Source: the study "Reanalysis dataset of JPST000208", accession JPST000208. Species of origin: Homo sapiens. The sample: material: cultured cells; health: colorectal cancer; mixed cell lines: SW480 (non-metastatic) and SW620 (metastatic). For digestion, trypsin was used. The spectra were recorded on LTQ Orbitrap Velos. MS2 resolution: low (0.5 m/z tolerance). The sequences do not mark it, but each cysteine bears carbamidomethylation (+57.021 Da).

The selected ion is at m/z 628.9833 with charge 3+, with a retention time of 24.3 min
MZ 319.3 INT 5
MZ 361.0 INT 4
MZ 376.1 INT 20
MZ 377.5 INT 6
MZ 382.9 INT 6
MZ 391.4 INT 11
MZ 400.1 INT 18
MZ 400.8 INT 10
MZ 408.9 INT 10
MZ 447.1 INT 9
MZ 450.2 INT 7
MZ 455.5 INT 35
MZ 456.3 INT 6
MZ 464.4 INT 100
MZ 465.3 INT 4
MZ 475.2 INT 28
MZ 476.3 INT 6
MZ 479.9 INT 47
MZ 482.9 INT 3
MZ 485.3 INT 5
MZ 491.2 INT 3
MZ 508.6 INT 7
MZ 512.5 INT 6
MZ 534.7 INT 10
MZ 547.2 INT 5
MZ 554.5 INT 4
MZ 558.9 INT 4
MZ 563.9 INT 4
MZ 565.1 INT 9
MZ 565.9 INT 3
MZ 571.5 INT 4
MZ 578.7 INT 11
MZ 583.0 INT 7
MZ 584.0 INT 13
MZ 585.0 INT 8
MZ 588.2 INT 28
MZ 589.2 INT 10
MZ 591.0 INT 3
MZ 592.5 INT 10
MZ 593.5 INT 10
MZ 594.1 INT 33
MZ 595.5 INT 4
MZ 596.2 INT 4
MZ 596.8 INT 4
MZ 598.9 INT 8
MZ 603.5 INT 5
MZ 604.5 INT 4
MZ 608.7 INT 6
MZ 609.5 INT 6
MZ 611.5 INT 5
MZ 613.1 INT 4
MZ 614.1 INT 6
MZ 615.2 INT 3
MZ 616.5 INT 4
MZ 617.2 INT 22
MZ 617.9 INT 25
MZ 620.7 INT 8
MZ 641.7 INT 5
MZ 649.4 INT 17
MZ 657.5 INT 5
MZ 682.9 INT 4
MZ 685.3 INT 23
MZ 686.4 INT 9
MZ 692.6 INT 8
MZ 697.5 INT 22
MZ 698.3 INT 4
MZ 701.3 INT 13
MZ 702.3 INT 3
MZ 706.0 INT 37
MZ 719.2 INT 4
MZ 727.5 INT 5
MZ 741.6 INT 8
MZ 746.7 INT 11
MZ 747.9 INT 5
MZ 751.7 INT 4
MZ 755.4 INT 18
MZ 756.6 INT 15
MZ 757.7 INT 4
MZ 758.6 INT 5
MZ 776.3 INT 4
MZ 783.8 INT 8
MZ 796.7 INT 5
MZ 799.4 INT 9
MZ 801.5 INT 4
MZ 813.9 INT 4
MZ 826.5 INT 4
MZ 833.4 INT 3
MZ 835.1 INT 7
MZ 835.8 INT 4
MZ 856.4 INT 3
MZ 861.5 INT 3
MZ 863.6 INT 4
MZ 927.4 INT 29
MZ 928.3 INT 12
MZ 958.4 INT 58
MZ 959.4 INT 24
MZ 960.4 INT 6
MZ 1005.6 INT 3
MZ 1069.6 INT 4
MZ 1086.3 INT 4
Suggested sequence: YGNRGHNQPCLLVGSGR
P(correct): 0.99
Runners-up: none close
Mods: only the fixed ones | Theoretical neutral mass: 1883.9173 Da | Mass error: +5.7 ppm | Matched intensity: 48% | Bond coverage: 9 of 16 | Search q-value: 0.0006 | Taxon: Homo sapiens | Measured neutral mass: 1883.928 Da
Ions assigned: y4 = 376.1 | b7++ = 400.1 | b8++ = 464.4 | y5 = 475.2 | y5 M+1 = 476.3 | y9++ = 479.9 | b4 = 491.2 | y6 = 588.2 | y6 M+1 = 589.2 | b11++ = 649.4 | b6 = 685.3 | b6 M+1 = 686.4 | y7 = 701.3 | y7 M+1 = 702.3 | b12++ = 706.0 | b13++ = 755.4 | b14++ = 783.8 | b7 = 799.4 | b8 = 927.4 | b8 M+1 = 928.3 | y9 = 958.4 | y9 M+1 = 959.4